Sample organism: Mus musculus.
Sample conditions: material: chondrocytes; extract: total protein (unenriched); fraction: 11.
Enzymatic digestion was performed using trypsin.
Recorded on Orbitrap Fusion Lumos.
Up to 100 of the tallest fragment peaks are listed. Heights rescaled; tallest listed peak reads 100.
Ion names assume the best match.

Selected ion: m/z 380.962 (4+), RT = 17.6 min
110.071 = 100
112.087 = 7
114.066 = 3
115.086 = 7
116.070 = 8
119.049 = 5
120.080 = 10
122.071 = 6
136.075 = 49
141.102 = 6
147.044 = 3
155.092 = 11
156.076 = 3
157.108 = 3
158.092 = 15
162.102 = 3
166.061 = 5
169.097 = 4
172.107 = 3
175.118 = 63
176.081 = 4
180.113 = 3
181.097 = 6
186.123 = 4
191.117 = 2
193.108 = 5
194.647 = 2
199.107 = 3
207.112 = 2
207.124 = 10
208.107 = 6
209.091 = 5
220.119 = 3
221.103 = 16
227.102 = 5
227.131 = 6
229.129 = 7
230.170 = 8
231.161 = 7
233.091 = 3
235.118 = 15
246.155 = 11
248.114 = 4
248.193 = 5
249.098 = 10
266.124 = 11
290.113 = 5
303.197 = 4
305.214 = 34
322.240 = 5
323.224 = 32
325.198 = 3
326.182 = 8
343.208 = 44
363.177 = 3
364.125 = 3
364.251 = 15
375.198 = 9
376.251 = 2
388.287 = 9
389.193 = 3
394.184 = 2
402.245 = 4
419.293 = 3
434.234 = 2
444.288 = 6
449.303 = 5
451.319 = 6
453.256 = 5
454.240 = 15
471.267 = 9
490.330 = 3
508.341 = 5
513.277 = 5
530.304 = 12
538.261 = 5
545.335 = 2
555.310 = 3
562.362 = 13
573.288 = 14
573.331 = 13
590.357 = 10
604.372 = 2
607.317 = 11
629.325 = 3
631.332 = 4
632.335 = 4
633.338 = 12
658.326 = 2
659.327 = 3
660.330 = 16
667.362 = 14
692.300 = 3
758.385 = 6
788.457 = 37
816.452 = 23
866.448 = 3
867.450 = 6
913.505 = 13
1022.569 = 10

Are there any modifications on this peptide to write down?
Yes, the peptide is modified: a TMTpro tag on the N-terminus.

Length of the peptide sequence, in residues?
Length: 10 residues.

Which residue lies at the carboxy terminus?
It is arginine (R).

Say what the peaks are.
y1 = 175.118; y2 = 246.155; y3 = 343.208; y3²⁺ = 172.107; y4 = 471.267; b1²⁺ = 231.161; b2 = 590.357; b4 = 816.452; b5 = 913.505; y1-H2O = 157.108; y1-NH3 = 158.092; y2-NH3 = 229.129; y3-H2O = 325.198; y3-NH3 = 326.182; y4-H2O = 453.256; y4-NH3 = 454.240; b2-NH3 = 573.331; a2 = 562.362; a4 = 788.457; int(PHQ) = 363.177; Imm-H = 110.071; Imm-R-NH3 = 112.087; cleaved tag = 305.214

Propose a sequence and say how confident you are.
[TMTpro]-REPEPHQPAR
Match probability: 99%
Other candidates: nothing close